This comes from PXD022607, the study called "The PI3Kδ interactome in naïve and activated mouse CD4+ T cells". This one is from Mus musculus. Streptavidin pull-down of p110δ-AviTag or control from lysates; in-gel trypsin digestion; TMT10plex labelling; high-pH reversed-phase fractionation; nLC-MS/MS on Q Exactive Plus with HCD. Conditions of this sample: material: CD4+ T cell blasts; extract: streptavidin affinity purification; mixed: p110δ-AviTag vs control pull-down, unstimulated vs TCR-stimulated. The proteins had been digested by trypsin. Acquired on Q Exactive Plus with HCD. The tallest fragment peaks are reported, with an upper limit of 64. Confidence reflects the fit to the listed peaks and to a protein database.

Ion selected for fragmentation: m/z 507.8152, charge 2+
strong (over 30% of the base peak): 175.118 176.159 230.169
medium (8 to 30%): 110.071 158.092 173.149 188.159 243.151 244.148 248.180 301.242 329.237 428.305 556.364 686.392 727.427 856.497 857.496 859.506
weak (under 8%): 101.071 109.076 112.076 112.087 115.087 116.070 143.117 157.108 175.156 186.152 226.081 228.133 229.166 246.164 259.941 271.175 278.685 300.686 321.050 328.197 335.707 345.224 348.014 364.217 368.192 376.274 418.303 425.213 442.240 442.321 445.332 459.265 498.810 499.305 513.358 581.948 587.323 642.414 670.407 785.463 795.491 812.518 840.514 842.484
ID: [TMT6plex]-VVQNGLR
Confidence: 99%
Runners-up: none
Modified residues: a TMT 6/10/11-plex tag on the N-terminus | Chemical formula: C41[13C]4H80N13[15N]O12 | Theoretical neutral mass: 1013.6185 Da | Backbone bonds with an ion: 6 of 6 | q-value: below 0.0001 | Measured neutral mass: 1013.616 Da
Assignments: 101.071 -> Imm-Q, 112.087 -> Imm-R-NH3, 157.108 -> y1-H2O, 158.092 -> y1-NH3, 175.118 -> y1, 230.169 -> tag ion, 271.175 -> y2-NH3, 301.242 -> a1, 328.197 -> y3-NH3, 329.237 -> b1, 345.224 -> y3, 428.305 -> b2, 442.240 -> y4-NH3, 459.265 -> y4, 498.810 -> p-H2O(2+), 499.305 -> p-NH3(2+), 556.364 -> b3, 587.323 -> y5, 642.414 -> a4, 670.407 -> b4, 686.392 -> y6, 727.427 -> b5, 812.518 -> a6, 840.514 -> b6